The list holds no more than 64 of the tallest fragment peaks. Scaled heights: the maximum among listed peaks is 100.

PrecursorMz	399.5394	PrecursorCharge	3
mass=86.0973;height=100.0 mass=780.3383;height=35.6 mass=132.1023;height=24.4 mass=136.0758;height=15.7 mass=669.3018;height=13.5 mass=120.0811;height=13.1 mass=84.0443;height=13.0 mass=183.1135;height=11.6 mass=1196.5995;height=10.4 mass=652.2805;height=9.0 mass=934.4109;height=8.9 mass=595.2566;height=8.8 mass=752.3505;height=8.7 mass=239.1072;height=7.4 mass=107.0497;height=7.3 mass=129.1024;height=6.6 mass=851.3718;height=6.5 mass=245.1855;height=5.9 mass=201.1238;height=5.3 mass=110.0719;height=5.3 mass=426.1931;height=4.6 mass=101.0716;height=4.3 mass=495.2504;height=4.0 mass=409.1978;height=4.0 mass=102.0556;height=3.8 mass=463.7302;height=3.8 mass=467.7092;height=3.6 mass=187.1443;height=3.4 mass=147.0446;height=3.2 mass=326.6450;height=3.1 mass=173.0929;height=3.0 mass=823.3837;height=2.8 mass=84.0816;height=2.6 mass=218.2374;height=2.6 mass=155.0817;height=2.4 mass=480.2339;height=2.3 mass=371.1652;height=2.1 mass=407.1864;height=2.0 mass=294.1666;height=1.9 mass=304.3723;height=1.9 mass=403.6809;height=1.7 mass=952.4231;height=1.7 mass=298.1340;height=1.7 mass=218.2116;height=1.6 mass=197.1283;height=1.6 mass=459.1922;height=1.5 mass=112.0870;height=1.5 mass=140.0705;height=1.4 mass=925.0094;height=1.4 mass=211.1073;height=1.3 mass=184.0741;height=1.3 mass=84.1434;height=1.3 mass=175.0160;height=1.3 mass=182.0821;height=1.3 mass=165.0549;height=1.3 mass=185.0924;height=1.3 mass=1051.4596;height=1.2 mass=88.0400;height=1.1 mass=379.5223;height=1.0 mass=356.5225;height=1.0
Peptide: RHDADGQATLL, 0.99
Chemical formula: C49H81N17O18; Calculated mass: 1195.5945 Da; Share of listed intensity explained: 65%; Cleavages seen: 9 of 10; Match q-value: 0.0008; Order not fixed by the main ion series: R1-H2
Marked peaks:
mass=86.0973;height=100.0[imm L/I] mass=780.3383;height=35.6[b(7)] mass=132.1023;height=24.4[y(1)] mass=136.0758;height=15.7[?] mass=669.3018;height=13.5[?] mass=120.0811;height=13.1[?] mass=84.0443;height=13.0[imm Q-NH3] mass=183.1135;height=11.6[?] mass=1196.5995;height=10.4[p] mass=652.2805;height=9.0[b(6)] mass=934.4109;height=8.9[b(9)-H2O] mass=595.2566;height=8.8[b(5)] mass=752.3505;height=8.7[?] mass=239.1072;height=7.4[?] mass=107.0497;height=7.3[?] mass=129.1024;height=6.6[?] mass=851.3718;height=6.5[b(8)] mass=245.1855;height=5.9[y(2)] mass=201.1238;height=5.3[?] mass=110.0719;height=5.3[imm H] mass=426.1931;height=4.6[b(8)^2] mass=101.0716;height=4.3[imm Q] mass=495.2504;height=4.0[?] mass=409.1978;height=4.0[b(3)] mass=102.0556;height=3.8[?] mass=463.7302;height=3.8[?] mass=467.7092;height=3.6[b(9)-H2O^2] mass=187.1443;height=3.4[?] mass=147.0446;height=3.2[?] mass=326.6450;height=3.1[b(6)^2] mass=173.0929;height=3.0[AT internal] mass=823.3837;height=2.8[a(8)] mass=84.0816;height=2.6[?] mass=218.2374;height=2.6[?] mass=155.0817;height=2.4[AT-H2O internal] mass=480.2339;height=2.3[b(4)] mass=371.1652;height=2.1[?] mass=407.1864;height=2.0[?] mass=294.1666;height=1.9[b(2)] mass=304.3723;height=1.9[?] mass=403.6809;height=1.7[?] mass=952.4231;height=1.7[b(9)] mass=298.1340;height=1.7[b(5)^2] mass=218.2116;height=1.6[?] mass=197.1283;height=1.6[?] mass=459.1922;height=1.5[?] mass=112.0870;height=1.5[imm R-NH3] mass=140.0705;height=1.4[?] mass=925.0094;height=1.4[?] mass=211.1073;height=1.3[?] mass=184.0741;height=1.3[?] mass=84.1434;height=1.3[?] mass=175.0160;height=1.3[?] mass=182.0821;height=1.3[?] mass=165.0549;height=1.3[?] mass=185.0924;height=1.3[?] mass=1051.4596;height=1.2[?] mass=88.0400;height=1.1[imm D] mass=379.5223;height=1.0[?] mass=356.5225;height=1.0[?]

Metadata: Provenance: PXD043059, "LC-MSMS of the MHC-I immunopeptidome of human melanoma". Species of origin: Homo sapiens. Conditions of this sample: extract: MHC class I immunoprecipitated peptides. Protease digestion: not performed. Instrument used: orbitrap.